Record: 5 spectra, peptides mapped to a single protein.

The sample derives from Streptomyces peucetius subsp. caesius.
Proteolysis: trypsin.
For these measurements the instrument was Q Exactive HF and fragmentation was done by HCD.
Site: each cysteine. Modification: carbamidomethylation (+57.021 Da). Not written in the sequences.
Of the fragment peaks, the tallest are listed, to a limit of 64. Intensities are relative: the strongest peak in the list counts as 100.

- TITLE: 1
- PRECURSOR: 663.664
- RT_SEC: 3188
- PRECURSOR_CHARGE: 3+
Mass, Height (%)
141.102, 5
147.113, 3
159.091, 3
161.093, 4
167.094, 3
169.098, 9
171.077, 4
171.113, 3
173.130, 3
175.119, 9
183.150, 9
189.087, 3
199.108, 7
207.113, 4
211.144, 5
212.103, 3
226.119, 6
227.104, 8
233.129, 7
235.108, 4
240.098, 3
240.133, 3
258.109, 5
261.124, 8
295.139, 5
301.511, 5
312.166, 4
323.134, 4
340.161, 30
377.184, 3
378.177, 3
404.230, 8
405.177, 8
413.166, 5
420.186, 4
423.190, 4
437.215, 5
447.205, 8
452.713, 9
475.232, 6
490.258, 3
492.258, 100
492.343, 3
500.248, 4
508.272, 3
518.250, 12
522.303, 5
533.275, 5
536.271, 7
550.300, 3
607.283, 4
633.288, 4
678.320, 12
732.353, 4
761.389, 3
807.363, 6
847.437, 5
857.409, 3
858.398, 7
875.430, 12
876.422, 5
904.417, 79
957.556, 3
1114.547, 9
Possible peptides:
#1 TSSFLPAGNPLPEADPYGR (0.99)
Explained peaks:
y4	492.258
y8	904.417
PAGN internal	340.161
y6	678.320
b9	875.430
y10	1114.547
y8 2+	452.713
y1	175.119
LP-CO internal	183.150
PA internal	169.098
PY internal	261.124
PE internal	227.104
b4-H2O	405.177
PY-CO internal	233.129
PE-CO internal	199.108
b9-NH3	858.398
b5	536.271
y7	807.363
PAG internal	226.119
y4-NH3	475.232
b3-H2O	258.109
LP internal	211.144
PAGNP internal	437.215
PEAD internal	413.166
PA-CO internal	141.102
a9	847.437
y5-H2O 2+	295.139
SF-CO internal	207.113
b4	423.190
y9-H2O 2+	500.248
b2-H2O	171.077
y5	607.283
SF internal	235.108
a2	161.093
PAGNPL internal	550.300
y3-NH3	378.177
b9-H2O	857.409
b2	189.087
b8	761.389
NP internal	212.103

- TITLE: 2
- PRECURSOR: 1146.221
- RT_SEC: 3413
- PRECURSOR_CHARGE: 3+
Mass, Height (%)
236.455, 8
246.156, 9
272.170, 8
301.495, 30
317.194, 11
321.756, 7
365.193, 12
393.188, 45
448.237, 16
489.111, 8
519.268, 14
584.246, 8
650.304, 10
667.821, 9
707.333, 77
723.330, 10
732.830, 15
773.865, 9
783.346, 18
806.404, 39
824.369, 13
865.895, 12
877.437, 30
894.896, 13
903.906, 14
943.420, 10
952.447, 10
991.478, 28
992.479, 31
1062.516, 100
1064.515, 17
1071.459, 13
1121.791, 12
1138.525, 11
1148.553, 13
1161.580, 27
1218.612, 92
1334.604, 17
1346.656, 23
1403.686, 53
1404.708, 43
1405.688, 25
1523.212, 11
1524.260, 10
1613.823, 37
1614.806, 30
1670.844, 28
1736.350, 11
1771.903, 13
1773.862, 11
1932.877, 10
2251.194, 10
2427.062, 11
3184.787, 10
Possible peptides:
#1 TPGHPEYGHTTGVETTTGPLGQGVANAVGMAMAAR (0.99)
Explained peaks:
y11	1062.516
y13	1218.612
y7	707.333
y15	1403.686
b4	393.188
y8	806.404
y17	1613.823
y10 isotope	992.479
y9	877.437
y18	1670.844
y10	991.478
y12	1161.580
y14	1346.656
b13	1334.604
y4	448.237
y5	519.268
y19	1771.903
b16-H2O 2+	824.369
a4	365.193
y3	317.194
b23 2+	1138.525
y6	650.304
b14-H2O 2+	723.330
b13 2+	667.821
y2	246.156
b15-H2O 2+	773.865
PEYGH internal	584.246

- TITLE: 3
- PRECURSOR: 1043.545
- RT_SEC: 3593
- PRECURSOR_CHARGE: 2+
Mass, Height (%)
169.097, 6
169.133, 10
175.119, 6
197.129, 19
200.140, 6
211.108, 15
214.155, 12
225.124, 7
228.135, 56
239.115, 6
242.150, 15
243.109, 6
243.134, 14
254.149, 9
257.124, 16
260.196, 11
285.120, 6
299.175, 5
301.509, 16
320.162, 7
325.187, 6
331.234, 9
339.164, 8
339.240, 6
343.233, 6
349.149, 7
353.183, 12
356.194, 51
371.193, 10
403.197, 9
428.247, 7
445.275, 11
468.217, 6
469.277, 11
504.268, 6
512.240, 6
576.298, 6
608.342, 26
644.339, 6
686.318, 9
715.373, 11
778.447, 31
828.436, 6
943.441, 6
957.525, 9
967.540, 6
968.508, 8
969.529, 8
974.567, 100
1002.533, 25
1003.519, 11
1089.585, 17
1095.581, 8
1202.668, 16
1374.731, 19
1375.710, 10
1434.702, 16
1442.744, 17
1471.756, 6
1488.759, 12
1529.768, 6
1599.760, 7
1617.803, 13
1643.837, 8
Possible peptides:
#1 VQQLENGDLDPVGLYNALK (0.99)
Explained peaks:
y9	974.567
b2	228.135
b3	356.194
y7	778.447
y5	608.342
PV internal	197.129
y13	1374.731
y10	1089.585
y11	1202.668
QQ internal	257.124
b2-NH3	211.108
QL internal	242.150
LE internal	243.134
y15	1617.803
QL-CO internal	214.155
y14	1488.759
QLE-H2O internal	353.183
y2	260.196
y4	445.275
b4	469.277
QLE internal	371.193
PV-CO internal	169.133
PVG internal	254.149
y9-NH3	957.525
y3	331.234
b3-NH3	339.164
YNA internal	349.149
LE-H2O internal	225.124
y4-NH3	428.247
PVGLYN internal	644.339
a2	200.140
y14-NH3	1471.756

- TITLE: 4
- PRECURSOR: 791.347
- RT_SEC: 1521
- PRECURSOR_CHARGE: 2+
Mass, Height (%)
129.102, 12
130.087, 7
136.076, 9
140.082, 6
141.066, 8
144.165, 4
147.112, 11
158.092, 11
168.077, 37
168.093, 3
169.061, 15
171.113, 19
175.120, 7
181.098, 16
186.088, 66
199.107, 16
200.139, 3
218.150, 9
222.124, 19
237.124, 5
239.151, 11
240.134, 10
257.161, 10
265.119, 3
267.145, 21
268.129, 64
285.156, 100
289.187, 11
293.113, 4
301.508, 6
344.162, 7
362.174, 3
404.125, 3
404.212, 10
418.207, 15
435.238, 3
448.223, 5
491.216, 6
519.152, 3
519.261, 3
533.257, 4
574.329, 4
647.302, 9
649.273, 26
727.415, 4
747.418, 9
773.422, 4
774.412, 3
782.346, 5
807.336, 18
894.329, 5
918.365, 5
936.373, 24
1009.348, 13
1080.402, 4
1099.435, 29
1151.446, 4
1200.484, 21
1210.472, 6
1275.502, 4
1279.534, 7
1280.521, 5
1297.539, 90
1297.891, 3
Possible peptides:
#1 QGVPTYECNEDAAK (0.99)
Explained peaks:
b3	285.156
y11	1297.539
b2	186.088
b3-NH3	268.129
b2-H2O	168.077
y9	1099.435
y11 2+	649.273
y8	936.373
y10	1200.484
b3-H2O	267.145
PT-CO internal	171.113
y7	807.336
PT-H2O internal	181.098
PT internal	199.107
b2-NH3	169.061
y1-H2O	129.102
a2	158.092
y1	147.112
y3	289.187
a3	257.161
y4	404.212
y2	218.150
imm Y	136.076
y6	647.302
y11-H2O	1279.534
y1-NH3	130.087
PTYE internal	491.216
y11-NH3	1280.521
prec-H2O 2+	782.346
b8-NH3	918.365
TY-CO internal	237.124
YE internal	293.113
y5	533.257
b11-H2O	1275.502
CNED internal	519.152
ECN internal	404.125
y2-H2O	200.139
TY internal	265.119

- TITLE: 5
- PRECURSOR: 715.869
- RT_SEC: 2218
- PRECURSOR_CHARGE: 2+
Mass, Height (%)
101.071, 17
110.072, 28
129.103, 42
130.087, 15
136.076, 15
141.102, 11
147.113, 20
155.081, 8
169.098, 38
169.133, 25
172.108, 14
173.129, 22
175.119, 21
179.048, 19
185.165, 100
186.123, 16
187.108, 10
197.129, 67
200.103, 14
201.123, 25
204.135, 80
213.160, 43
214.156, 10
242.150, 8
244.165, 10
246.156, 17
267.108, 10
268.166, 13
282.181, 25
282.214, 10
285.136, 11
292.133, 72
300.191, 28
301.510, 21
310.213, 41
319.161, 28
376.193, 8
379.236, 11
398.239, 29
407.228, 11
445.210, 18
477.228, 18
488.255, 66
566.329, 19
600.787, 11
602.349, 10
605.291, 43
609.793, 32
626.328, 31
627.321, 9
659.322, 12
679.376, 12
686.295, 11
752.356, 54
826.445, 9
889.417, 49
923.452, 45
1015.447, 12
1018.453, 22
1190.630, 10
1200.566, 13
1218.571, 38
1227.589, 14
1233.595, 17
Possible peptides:
#1 IVSLEHFGASADGK (0.99)
Explained peaks:
a2	185.165
y2	204.135
y8	752.356
y9	889.417
y7	605.291
b2	213.160
y1-H2O	129.103
y12	1218.571
y12 2+	609.793
y3	319.161
imm H	110.072
b3	300.191
SL internal	201.123
b3-H2O	282.181
SL-CO internal	173.129
y10	1018.453
y1	147.113
y9 2+	445.210
y5	477.228
y2-H2O	186.123
y1-NH3	130.087
b12	1227.589
y12-H2O	1200.566
b6	679.376
y13 2+	659.322
y12-H2O 2+	600.787
HF internal	285.136
EH internal	267.108
y2-NH3	187.108
b7	826.445

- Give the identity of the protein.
  Transketolase (tkt, A0ABY6I696).

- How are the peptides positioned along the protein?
  TPGHPEYGHTTGVETTTGPLGQGVANAVGMAMAAR (109-143), VQQLENGDLDPVGLYNALK (230-248), TSSFLPAGNPLPEADPYGR (409-427), QGVPTYECNEDAAK (551-564), IVSLEHFGASADGK (656-669).

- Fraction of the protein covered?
  Sequence coverage: 101/695 residues, 15%.